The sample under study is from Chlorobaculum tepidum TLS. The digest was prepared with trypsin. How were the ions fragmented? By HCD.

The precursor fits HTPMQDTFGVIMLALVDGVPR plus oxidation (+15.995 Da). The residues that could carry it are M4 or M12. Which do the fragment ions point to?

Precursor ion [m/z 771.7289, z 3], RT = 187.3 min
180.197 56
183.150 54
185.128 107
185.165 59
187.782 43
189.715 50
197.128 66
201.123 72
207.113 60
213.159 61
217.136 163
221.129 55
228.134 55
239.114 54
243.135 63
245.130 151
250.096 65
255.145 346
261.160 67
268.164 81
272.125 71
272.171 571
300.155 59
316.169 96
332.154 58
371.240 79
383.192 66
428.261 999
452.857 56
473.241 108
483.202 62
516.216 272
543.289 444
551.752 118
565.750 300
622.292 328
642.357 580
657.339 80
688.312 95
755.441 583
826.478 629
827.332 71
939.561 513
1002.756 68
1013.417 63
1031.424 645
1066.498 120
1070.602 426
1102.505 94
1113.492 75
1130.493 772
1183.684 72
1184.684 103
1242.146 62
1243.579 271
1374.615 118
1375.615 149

The ion evidence from b9 at 1031.424, y10 at 1070.602 and b10 at 1130.493 matches a modified M4 and not a modification on M12. Assigned site M4: HTPM(ox)QDTFGVIMLALVDGVPR.

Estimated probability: 99%
Annotated peaks:
428.26  y4
1130.49  b10
1031.42  b9
826.48  y8
755.44  y7
642.36  y6
272.17  y2
939.56  y9
543.29  y5
1070.60  y10
255.15  y2-17
622.29  b11(2+)
565.75  b10(2+)
516.22  b9(2+)
1243.58  b11
217.14  int. IM-28
245.13  int. IM
1375.62  b12 isotope
1066.50  b10-64
1374.62  b12
185.13  int. LA
1184.68  y11 isotope
316.17  int. MLA
1102.51  a10
371.24  y3
1183.68  y11
272.13  int. VDG
827.33  b7
197.13  int. VP
1013.42  b9-18
483.20  b4
213.16  int. VI
185.17  int. VI-28
239.11  b2